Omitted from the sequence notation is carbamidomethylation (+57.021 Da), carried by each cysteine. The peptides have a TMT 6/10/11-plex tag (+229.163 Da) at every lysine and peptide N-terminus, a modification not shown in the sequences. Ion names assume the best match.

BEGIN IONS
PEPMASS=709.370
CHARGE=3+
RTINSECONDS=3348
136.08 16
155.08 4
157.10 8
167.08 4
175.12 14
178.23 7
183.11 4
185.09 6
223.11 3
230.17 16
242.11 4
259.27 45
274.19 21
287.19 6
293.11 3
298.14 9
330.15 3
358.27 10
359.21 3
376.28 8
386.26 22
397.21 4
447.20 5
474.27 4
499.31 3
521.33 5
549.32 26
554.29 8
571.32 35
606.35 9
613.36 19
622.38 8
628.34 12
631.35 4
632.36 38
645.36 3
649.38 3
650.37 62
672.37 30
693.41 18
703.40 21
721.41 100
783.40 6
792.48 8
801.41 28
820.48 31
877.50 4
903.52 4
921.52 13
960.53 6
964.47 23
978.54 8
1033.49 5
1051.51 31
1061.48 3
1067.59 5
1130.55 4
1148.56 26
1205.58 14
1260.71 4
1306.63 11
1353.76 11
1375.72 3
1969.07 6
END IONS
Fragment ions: 175.12 [y1], 274.19 [y2], 474.27 [y4], 571.32 [y5], 672.37 [y6], 801.41 [y7], 964.47 [y8], 1051.51 [y9], 1148.56 [y10], 1205.58 [y11], 1306.63 [y12], 287.19 [b1], 386.26 [b2], 549.32 [b3], 650.37 [b4], 721.41 [b5], 820.48 [b6], 921.52 [b7], 978.54 [b8], 554.29 [y5-NH3], 783.40 [y7-H2O], 1033.49 [y9-H2O], 1130.55 [y10-H2O], 632.36 [b4-H2O], 703.40 [b5-H2O], 903.52 [b7-H2O], 960.53 [b8-H2O], 358.27 [a2], 521.33 [a3], 622.38 [a4], 693.41 [a5], 792.48 [a6], 155.08 [GP internal], 157.10 [PS-CO internal], 167.08 [PS-H2O internal], 185.09 [PS internal], 242.11 [GPS internal], 293.11 [YE internal], 298.14 [PAE internal], 397.21 [PAEV internal], 136.08 [immonium Y], 230.17 [whole tag]
Best candidate: GVYTAVTGPSYETPAEVR
Chance of being right: 0.99
Not ruled out: n/a
Modified residues: only the fixed ones
Calculated mass: 2125.0894 Da
Bonds covered: 16 of 17
Observed mass: 2125.088 Da
Order not shown by the fragments: A15-E16

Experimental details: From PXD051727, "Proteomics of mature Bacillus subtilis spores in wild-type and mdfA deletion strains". The analysed material came from Bacillus subtilis PY79. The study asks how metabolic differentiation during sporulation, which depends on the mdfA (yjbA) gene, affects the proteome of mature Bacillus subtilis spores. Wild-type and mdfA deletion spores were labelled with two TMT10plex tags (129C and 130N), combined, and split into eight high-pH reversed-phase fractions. Sample details: strain: PY79; material: mature spores; extract: high pH reversed-phase peptide fraction; fraction: 2. Enzyme used for proteolysis: trypsin. Measurements were performed with Orbitrap Fusion as the instrument.